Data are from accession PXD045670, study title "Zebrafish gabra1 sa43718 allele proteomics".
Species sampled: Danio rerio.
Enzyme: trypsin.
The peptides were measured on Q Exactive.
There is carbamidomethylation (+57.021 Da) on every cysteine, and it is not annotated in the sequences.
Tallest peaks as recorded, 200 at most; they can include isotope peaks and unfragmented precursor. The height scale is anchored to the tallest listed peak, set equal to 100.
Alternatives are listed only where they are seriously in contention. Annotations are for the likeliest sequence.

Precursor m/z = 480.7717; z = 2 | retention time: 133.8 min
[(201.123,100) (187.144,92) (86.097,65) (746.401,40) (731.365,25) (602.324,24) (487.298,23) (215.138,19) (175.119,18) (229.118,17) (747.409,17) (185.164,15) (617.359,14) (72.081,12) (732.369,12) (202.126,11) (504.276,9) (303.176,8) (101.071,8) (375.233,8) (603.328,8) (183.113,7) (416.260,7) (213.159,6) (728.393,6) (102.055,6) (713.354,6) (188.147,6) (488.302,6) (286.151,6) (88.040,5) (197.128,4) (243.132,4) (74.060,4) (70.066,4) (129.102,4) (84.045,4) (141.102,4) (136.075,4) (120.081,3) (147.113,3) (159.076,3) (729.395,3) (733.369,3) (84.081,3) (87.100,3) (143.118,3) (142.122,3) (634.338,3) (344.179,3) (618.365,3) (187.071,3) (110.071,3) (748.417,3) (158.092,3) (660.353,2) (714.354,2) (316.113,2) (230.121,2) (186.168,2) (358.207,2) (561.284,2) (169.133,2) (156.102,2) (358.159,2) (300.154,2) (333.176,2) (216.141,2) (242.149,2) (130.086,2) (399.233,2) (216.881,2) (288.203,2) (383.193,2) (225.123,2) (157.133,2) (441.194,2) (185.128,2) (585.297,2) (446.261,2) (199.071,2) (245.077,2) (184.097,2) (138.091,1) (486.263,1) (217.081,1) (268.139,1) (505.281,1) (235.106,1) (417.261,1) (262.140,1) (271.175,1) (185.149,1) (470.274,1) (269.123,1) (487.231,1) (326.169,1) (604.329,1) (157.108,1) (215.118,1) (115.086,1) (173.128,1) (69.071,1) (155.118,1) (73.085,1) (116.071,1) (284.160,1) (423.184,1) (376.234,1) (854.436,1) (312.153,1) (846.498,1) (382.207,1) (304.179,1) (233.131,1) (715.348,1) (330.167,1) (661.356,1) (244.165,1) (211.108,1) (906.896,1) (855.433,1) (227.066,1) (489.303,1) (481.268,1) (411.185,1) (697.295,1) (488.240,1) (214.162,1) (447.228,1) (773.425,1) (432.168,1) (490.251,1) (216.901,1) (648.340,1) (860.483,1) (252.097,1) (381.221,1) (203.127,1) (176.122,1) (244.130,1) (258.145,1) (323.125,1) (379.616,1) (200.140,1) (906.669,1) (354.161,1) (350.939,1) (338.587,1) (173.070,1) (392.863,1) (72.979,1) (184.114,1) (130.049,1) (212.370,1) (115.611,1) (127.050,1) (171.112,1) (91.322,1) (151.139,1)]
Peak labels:
* 175.119 = y1 +R
* 288.203 = y2 +L
* 375.233 = y3 +S
* 504.276 = y4 +E
* 617.359 = y5 +I
* 746.401 = y6 +E
* 215.138 = b2 +TI
* 344.179 = b3 +E
* 157.108 = y1-H2O
* 158.092 = y1-NH3
* 271.175 = y2-NH3
* 358.207 = y3-NH3
* 486.263 = y4-H2O
* 244.130 = y4-NH3++
* 728.393 = y6-H2O
* 197.128 = b2-H2O
* 326.169 = b3-H2O
* 74.060 = a1
* 187.144 = a2
* 173.128 = internal SL-CO
* 183.113 = internal SL-H2O
* 199.071 = internal ES-H2O
* 201.123 = internal SL
* 217.081 = internal ES
* 225.123 = internal IE-H2O
* 243.132 = internal IE
* 312.153 = internal IES-H2O
* 330.167 = internal IES
* 84.045 = E-H2O immonium
* 86.097 = L/I immonium
* 102.055 = E immonium
* 87.100 = L/I immonium isotope
* 176.122 = y1 isotope
* 184.114 = internal SL-H2O isotope
* 188.147 = a2 isotope
* 202.126 = internal SL isotope
* 203.127 = internal SL 2nd isotope
* 216.141 = b2 isotope
* 376.234 = y3 isotope
* 505.281 = y4 isotope
* 618.365 = y5 isotope
* 729.395 = y6-H2O isotope
* 747.409 = y6 isotope
* 748.417 = y6 2nd isotope
Rank 1: TIEIESLR
Reliability: 99%
Elemental formula: C41H73N11O15
Bonds covered: 6 of 7
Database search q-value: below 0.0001
Source protein: Internexin neuronal intermediate filament protein, alpha b (inab, F1Q8F1)
Organism: Danio rerio
Probable second peptide in the scan: DLEDALQR [z=2] - b2 229.118, y2 303.176, b3 358.159, y3 416.260, y4 487.298, y5 602.324, y6 731.365